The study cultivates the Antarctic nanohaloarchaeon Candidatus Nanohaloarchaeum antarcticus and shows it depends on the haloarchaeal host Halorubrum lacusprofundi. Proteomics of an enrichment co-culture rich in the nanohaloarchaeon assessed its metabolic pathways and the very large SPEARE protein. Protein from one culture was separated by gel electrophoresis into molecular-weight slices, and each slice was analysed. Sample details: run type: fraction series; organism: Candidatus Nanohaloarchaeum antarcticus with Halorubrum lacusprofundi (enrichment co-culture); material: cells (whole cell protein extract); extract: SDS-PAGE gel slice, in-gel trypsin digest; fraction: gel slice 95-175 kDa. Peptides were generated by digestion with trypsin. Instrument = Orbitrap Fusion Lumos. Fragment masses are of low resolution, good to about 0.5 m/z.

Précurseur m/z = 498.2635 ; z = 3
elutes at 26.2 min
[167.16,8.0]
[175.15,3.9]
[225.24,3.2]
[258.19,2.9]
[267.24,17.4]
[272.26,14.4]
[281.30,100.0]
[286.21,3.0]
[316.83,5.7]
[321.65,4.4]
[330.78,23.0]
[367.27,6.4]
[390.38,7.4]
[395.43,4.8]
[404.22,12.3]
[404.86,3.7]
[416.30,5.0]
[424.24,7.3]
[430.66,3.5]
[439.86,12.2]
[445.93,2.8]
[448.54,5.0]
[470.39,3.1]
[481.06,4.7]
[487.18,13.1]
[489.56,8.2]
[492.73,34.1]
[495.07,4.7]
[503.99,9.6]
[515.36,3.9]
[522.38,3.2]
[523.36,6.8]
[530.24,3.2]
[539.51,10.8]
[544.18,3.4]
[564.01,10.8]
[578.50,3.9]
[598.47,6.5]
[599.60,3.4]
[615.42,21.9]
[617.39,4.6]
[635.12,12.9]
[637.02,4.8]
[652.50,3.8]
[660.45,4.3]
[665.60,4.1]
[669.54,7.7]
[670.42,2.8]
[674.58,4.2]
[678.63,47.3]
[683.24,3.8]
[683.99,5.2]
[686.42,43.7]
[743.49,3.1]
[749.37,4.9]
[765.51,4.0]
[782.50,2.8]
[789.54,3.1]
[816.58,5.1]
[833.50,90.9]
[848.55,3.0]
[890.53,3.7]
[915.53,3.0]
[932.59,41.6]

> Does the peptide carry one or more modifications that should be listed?
Reportable modification: yes; carbamidomethylation on H5.

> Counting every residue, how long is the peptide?
The peptide is 13 residues long.

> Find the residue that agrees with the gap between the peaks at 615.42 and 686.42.
The difference is 71.00, which corresponds to alanine (A), residue mass 71.04.

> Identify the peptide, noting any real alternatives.
HSAAH(+57.02)VFAQALQR (confidence 90%)

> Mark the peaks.
175.15 (y1), 225.24 (b2), 272.26 (b5-H2O++), 281.30 (b5++), 286.21 (y2-NH3), 330.78 (b6++), 367.27 (b4), 404.22 (b7++), 416.30 (y3), 439.86 (b8++), 487.18 (y4), 503.99 (b9++), 539.51 (b10++), 564.01 (y9++), 615.42 (y5), 635.12 (y11++), 660.45 (b6), 678.63 (y12++), 686.42 (y6), 833.50 (y7), 932.59 (y8)

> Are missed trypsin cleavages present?
Count: 0.